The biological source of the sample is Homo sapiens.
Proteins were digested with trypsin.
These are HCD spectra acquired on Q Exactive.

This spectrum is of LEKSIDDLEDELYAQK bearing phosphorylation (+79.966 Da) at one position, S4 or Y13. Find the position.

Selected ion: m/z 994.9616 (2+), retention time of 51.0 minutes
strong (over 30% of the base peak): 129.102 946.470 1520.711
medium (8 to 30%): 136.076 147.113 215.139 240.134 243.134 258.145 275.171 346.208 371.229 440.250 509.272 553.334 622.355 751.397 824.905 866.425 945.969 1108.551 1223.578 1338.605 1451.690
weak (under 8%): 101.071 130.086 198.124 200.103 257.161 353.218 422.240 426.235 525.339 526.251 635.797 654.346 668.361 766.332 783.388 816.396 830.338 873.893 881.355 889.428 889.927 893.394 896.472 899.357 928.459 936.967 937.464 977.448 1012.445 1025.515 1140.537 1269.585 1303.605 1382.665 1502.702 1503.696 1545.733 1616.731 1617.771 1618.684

With the modification on S4 there is a fit to y4+ at 509.272, y9+ at 1108.551 and y11+ at 1338.605; with it on Y13 there is not. The peptide is LEKS[Phospho]IDDLEDELYAQK, with the modification on S4.

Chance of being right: 99%
Fragment ions: 129.10 -> y1-H2O+, 1520.71 -> y13-H3PO4+, 946.47 -> precursor-H3PO4++ isotope, 346.21 -> y3+, 945.97 -> precursor-H3PO4++, 1338.61 -> y11+, 509.27 -> y4+, 824.91 -> y14-H3PO4++, 258.15 -> y2-NH3+, 440.25 -> b4-H3PO4+, 371.23 -> b3+, 1108.55 -> y9+, 1223.58 -> y10+, 553.33 -> b5-H3PO4+, 866.43 -> y7+, 751.40 -> y6+, 275.17 -> y2+, 147.11 -> y1+, 622.36 -> y5+, 243.13 -> b2+, 1451.69 -> y12+, 136.08 -> Imm-Y, 215.14 -> a2+, 257.16 -> y2-H2O+, 783.39 -> b7-H3PO4+, 1140.54 -> b10-H3PO4+, 873.89 -> y14++, 1382.67 -> b12-H3PO4+, 1269.59 -> b11-H3PO4+, 130.09 -> y1-NH3+, 896.47 -> b8-H3PO4+, 1618.68 -> y13+, 200.10 -> internal AQ, 668.36 -> b6-H3PO4+, 766.33 -> b6+, 1025.52 -> b9-H3PO4+, 889.93 -> y15-H3PO4++ isotope, 1545.73 -> b13-H3PO4+, 101.07 -> Imm-Q, 889.43 -> y15-H3PO4++, 353.22 -> b3-H2O+, 977.45 -> y8-H2O+